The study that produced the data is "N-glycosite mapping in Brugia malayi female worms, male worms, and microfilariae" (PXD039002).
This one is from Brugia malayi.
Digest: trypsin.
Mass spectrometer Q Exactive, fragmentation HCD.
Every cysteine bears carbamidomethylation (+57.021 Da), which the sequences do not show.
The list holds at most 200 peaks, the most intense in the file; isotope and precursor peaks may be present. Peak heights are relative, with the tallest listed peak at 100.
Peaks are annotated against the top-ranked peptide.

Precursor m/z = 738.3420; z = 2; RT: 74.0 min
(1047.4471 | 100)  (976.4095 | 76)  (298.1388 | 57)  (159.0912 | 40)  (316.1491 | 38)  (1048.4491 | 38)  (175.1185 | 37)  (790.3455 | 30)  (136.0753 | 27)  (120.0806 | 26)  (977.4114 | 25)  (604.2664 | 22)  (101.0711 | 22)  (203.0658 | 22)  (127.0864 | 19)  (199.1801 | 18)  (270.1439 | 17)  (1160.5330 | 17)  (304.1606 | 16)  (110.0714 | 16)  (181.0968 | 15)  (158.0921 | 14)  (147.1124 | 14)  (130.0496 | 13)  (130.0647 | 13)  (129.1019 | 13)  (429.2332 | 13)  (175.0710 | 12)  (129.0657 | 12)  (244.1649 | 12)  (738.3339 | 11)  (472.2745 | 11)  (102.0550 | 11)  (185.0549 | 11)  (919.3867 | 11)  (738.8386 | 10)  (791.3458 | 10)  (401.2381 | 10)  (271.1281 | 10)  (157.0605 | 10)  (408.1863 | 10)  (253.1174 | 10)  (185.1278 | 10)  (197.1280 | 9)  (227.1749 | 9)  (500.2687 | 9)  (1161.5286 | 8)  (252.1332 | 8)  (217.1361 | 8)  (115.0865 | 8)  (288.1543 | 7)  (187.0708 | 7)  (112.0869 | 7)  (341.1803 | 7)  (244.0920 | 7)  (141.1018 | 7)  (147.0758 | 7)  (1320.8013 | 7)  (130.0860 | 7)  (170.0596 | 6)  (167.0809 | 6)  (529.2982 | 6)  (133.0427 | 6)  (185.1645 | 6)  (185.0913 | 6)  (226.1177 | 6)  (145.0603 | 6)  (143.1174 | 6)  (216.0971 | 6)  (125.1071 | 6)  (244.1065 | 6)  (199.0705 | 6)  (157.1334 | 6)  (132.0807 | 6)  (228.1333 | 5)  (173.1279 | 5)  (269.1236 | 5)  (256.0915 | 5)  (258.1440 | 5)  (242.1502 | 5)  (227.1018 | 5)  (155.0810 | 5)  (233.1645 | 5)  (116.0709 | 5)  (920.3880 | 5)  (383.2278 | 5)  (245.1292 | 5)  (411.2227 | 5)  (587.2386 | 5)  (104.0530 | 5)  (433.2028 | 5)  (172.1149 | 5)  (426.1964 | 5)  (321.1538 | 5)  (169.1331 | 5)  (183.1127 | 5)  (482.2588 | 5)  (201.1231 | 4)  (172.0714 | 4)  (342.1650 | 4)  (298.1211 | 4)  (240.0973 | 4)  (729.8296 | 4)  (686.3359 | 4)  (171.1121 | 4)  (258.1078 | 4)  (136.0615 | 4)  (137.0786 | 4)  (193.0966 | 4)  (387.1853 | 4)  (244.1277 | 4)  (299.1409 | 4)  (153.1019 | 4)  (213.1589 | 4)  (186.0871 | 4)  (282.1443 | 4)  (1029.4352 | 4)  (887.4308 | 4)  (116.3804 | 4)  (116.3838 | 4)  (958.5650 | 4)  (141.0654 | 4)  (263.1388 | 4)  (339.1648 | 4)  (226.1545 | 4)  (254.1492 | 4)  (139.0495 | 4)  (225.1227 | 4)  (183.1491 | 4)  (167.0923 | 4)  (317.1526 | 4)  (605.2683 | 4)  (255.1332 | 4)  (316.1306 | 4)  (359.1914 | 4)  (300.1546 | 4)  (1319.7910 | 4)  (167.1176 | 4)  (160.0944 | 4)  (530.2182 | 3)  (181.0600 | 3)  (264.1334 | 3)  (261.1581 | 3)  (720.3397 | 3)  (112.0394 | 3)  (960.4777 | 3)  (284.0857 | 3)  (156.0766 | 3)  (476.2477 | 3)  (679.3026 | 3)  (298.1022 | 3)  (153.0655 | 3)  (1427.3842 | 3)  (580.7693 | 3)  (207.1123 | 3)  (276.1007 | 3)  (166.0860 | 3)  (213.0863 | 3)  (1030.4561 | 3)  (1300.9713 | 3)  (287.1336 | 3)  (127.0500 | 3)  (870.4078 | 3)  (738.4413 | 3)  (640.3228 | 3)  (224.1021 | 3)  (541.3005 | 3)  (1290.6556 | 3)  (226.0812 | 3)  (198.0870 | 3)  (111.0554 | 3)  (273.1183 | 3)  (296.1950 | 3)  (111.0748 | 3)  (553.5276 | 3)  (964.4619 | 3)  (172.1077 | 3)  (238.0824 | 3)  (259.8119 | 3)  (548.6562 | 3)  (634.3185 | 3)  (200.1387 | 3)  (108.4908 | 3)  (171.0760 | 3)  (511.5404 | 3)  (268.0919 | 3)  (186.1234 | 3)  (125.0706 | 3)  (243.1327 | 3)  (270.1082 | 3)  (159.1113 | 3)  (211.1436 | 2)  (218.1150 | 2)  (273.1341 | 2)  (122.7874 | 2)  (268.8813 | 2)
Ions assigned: 101.07 (internal AG-CO), 102.06 (imm(E)), 112.09 (imm(R-NH3)), 129.07 (internal AG), 157.13 (internal IA-CO), 158.09 (y1-NH3), 159.09 (imm(W)), 160.09 (imm(W)+i), 172.07 (internal GN), 173.13 (internal SL-CO), 175.07 (a2), 175.12 (y1), 183.11 (internal SL-H2O), 185.05 (b2-H2O), 185.13 (internal IA), 187.07 (internal GE), 199.18 (internal LI-CO), 201.12 (internal SL), 203.07 (b2), 216.10 (internal NE-CO), 226.08 (internal NE-H2O), 227.17 (internal LI), 240.10 (internal AGE-H2O), 242.15 (internal IAG), 244.09 (internal NE), 244.11 (internal WG), 258.11 (internal AGE), 287.13 (y2-NH3), 288.15 (a3), 298.14 (b3-H2O), 299.14 (b3-H2O+i), 304.16 (y2), 316.13 (internal EW), 316.15 (b3), 317.15 (b3+i), 401.24 (a4), 411.22 (b4-H2O), 429.23 (b4), 433.20 (y3), 472.27 (a5), 482.26 (b5-H2O), 500.27 (b5), 530.22 (y4-NH3), 580.77 (y10²⁺), 587.24 (y5-NH3), 604.27 (y5), 605.27 (y5+i), 686.34 (b7), 729.83 (precursor-NH3²⁺), 790.35 (y6), 791.35 (y6+i), 919.39 (y7), 920.39 (y7+i), 976.41 (y8), 977.41 (y8+i), 1029.44 (y9-H2O), 1047.45 (y9), 1048.45 (y9+i), 1160.53 (y10), 1161.53 (y10+i)
ID: N[+0.9840]SLIAGEWGNEER [very strong]
Modified residues: deamidation on N1
Chemical formula: C62H94N18O24
Calculated mass: 1474.6688 Da
Mass error: +0.4 ppm
Share of listed intensity explained: 54%
Bonds covered: 10 of 12
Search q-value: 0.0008
Measured neutral mass: 1474.669 Da
Order not fixed by the main ion series: N1-S2, G9-N10